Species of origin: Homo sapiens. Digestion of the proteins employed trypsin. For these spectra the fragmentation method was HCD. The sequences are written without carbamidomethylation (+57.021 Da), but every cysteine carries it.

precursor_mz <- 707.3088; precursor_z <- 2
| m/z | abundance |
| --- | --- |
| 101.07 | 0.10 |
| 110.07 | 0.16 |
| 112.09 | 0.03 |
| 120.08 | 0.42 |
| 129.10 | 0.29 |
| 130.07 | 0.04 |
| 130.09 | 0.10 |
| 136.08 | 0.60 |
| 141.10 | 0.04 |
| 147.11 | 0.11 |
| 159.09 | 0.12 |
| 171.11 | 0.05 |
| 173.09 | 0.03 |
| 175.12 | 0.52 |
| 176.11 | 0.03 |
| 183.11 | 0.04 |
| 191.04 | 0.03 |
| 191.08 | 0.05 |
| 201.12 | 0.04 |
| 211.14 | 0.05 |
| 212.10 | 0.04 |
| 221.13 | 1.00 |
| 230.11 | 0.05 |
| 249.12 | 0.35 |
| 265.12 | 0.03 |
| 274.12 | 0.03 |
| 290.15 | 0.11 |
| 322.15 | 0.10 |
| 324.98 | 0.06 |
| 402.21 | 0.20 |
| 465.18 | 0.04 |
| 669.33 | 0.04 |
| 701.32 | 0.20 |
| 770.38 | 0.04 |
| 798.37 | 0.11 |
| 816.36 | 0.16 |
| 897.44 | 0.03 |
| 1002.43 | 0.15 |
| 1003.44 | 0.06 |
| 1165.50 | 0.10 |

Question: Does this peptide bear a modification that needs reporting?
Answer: The answer is yes: deamidation on N9.

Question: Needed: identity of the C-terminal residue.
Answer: The residue is arginine (R).

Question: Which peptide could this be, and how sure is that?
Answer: TFYWDFYTN(deam)R
Est. probability: 99%
Alternative assignments: -

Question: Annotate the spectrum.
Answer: 175.12 (y1); 290.15 (y2); 701.32 (y5); 816.36 (y6); 1002.43 (y7); 1165.50 (y8); 249.12 (b2); 221.13 (a2); 265.12 (internal YT); 112.09 (imm(R-NH3)); 120.08 (imm(F)); 136.08 (imm(Y)); 159.09 (imm(W))

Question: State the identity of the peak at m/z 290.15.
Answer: m/z 290.15, ion y2, the last 2 residues (NR), charge 1+.

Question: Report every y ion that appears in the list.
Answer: y1, y2, y5, y6, y7 and y8.

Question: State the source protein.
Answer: Prolactin-inducible protein (PIP, P12273), residues 97 to 106.